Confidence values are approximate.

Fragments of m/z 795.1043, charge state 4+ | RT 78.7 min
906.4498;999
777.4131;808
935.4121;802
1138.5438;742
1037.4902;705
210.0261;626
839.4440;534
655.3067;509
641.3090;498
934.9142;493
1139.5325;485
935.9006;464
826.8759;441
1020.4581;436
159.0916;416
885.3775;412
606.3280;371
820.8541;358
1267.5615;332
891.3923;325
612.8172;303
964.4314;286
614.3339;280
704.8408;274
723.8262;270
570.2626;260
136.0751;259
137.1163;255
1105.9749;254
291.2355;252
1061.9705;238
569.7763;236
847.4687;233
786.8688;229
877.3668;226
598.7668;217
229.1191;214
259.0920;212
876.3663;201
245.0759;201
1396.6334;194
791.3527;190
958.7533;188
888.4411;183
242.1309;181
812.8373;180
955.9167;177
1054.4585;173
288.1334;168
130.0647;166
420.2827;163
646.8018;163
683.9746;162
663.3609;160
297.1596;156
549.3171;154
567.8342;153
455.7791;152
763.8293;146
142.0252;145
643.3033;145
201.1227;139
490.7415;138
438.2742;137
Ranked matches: {"WTHDK[+8.0142]YQGDGIVEDEEETMENNEEK[+8.0142]K[+8.0142]": 0.99}
Chemical formula: C114[13C]18H197N29[15N]6O53S
Calculated mass: 3176.3943 Da
Explained intensity: 63%
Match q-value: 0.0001
Taxon: Homo sapiens
Precursor neutral mass: 3176.388 Da
Stretches of unproven order: W1-T2, H3-Q7, G8-D9
Peak assignments:
136.0751 imm(Y)
137.1163 y1-H2O
159.0916 imm(W)
201.1227 VE-CO internal
229.1191 VE internal
245.0759 ED internal
259.0920 EE internal
288.1334 b2
291.2355 y2
420.2827 y3
549.3171 y4
569.7763 y9++
570.2626 b9++
598.7668 b10++
646.8018 b11-NH3++
655.3067 b11++
663.3609 y5
704.8408 b12++
777.4131 y6
820.8541 y13++
826.8759 b14++
876.3663 y14-H2O++
885.3775 y14++
888.4411 y7-H2O
891.3923 b15++
906.4498 y7
934.9142 y15++
935.4121 y15++ 13C
955.9167 b16++
1020.4581 b17++
1037.4902 y8
1061.9705 b18-H2O++
1105.9749 y19++
1138.5438 y9
1267.5615 y10
1396.6334 y11

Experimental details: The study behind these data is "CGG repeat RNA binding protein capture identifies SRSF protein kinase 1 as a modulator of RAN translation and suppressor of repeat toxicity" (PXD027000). organism=Homo sapiens. Experimental condition: strain: HEK293T; material: cells; extract: FLAG pull-down of PP7-tagged RNA. The protease here was trypsin. MS2 spectra: HCD, acquired on Orbitrap Fusion.